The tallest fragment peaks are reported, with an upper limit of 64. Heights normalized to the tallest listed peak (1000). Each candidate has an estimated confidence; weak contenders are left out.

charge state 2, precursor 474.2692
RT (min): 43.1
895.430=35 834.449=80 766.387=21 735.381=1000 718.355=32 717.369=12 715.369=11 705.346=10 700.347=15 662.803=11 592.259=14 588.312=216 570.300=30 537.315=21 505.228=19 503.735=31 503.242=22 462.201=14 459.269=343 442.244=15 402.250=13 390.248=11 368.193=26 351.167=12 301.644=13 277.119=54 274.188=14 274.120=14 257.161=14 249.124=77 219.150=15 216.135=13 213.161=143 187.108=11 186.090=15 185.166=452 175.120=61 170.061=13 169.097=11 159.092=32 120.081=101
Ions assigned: {"y1+ +R": 175.12, "y2+ +V": 274.19, "y3+ +Q": 402.25, "y4+ +G": 459.27, "y5+ +E": 588.31, "y6+ +F": 735.38, "y6++": 368.19, "y7+ +V": 834.45, "b2+ +LV": 213.16, "y2-NH3+": 257.16, "y4-NH3+": 442.24, "y5-H2O+": 570.30, "y6-H2O+": 717.37, "y6-NH3+": 718.36, "a2+": 185.17, "GQ internal": 186.09, "FE-CO internal": 249.12, "FE internal": 277.12, "FEGQ internal": 462.20, "imm(F)": 120.08}
Peptide: LVFEGQVR (confidence 99%)
Modifications: none; Precursor mass error: +0.2 ppm; Matched intensity: 88%; Cleavages seen: 7 of 7; Precursor neutral mass: 946.524 Da; Residues whose order the peaks leave open: none
Probably co-isolated: VDWQENDFSKR, charge 3, m/z 475.22; its peaks: y3+ 390.25, y4+ 537.32, y6+ 766.39, y7+ 895.43

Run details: Enzyme used for proteolysis: trypsin. The peptide ions were fragmented by HCD; the mass spectrometer was Q Exactive.